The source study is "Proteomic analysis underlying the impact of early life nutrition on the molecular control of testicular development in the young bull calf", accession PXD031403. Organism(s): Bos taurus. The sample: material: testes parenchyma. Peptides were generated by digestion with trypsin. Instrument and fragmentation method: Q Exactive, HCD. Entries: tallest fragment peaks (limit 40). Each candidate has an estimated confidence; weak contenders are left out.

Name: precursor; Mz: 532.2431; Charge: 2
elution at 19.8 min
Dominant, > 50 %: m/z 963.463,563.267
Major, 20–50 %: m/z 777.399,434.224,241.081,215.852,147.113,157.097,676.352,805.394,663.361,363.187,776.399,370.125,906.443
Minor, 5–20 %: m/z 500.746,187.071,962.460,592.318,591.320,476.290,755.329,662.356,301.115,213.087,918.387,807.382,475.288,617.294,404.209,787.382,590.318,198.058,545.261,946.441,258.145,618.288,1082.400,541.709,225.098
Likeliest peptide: EEELEASEK
Posterior probability: 99%
Modifications: none; Calculated mass: 1062.4717 Da; Intensity explained: 32%; Cleavages seen: 6 of 8
Annotated peaks: 147.113 is y1 +K, 363.187 is y3 +SE, 434.224 is y4 +A, 563.267 is y5 +E, 676.352 is y6 +L, 805.394 is y7 +E, 258.145 is y2-H2O, 545.261 is y5-H2O, 787.382 is y7-H2O, 241.081 is b2-H2O, 370.125 is b3-H2O